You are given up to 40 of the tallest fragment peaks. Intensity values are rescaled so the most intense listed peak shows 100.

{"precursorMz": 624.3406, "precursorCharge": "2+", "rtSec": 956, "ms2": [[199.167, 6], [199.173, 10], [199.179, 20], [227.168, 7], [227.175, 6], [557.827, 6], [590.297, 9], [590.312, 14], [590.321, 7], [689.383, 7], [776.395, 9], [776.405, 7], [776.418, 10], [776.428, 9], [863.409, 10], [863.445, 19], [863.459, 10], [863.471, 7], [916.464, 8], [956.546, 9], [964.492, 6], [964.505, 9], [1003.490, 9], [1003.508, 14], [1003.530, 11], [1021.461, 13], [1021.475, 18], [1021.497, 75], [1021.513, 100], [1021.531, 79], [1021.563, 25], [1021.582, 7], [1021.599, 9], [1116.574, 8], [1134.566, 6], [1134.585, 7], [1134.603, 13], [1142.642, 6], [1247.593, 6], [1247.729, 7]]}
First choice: IIGTSSVARAWS
Match confidence: almost certain, 99%
Mods: none; Theoretical neutral mass: 1246.6670 Da; Mass error: -0.3 ppm; Explained intensity: 35%; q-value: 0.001; Source protein: High affinity cationic amino acid transporter 1 (SLC7A1, P30825); Protein positions: 122-133; Taxon: Homo sapiens; Precursor neutral mass: 1246.667 Da; Stretches of unproven order: A8-A10
Ions assigned: 590.312 is y5+, 689.383 is y6+ +V, 776.405 is y7+ +S, 863.445 is y8+ +S, 964.492 is y9+ +T, 1021.513 is y10+ +G, 1134.585 is y11+ +I, 227.175 is b2+ +II, 956.546 is b10+, 1142.642 is b11+ +W, 1003.490 is y10-H2O+, 1116.574 is y11-H2O+, 199.179 is a2+

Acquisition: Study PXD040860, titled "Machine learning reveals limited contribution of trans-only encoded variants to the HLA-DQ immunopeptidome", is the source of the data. Species: Homo sapiens. The sample: run type: fraction series; strain: IHW09060; material: HLA-homozygous B lymphoblastoid cells; medium: RPMI with 15% fetal bovine serum and sodium pyruvate; extract: HLA-DQ-bound peptides (SPVL3 antibody affinity eluate); fraction: RP-HPLC fraction 20. Enzyme: none (no digestion step). Instrument: TripleTOF 5600.